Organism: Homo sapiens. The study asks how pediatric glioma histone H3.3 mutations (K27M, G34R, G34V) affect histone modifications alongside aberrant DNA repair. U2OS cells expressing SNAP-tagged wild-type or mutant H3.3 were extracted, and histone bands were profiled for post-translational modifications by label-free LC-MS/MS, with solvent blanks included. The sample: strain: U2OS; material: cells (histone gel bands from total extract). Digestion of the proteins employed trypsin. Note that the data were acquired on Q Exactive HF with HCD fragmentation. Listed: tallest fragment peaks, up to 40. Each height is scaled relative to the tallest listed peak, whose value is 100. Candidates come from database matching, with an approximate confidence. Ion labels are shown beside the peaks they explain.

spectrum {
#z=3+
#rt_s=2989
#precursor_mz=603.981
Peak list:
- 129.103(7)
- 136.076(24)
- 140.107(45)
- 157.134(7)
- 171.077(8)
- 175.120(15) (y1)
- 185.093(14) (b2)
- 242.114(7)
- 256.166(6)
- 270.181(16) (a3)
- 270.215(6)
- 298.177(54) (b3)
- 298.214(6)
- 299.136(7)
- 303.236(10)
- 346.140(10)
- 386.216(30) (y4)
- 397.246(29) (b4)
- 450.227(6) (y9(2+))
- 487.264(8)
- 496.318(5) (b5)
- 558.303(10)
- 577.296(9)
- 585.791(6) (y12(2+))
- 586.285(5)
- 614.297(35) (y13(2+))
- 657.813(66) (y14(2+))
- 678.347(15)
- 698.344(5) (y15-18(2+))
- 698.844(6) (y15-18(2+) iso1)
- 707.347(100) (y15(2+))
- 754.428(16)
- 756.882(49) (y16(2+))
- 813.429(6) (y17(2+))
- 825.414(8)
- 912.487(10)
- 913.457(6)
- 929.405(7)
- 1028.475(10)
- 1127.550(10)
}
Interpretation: [Acetyl]-AALVVSGAAEQGGRDGPGR, probability 0.99
Molecular formula: C74H124N26O27; Monoisotopic mass: 1808.9129 Da; Matched intensity: 63%; Cleavages seen: 9 of 18; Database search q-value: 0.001; Organism: Homo sapiens; Precursor neutral mass: 1808.921 Da; Order not fixed by the main ion series: A1-A2, A8-E10, Q11-D15, G16-G18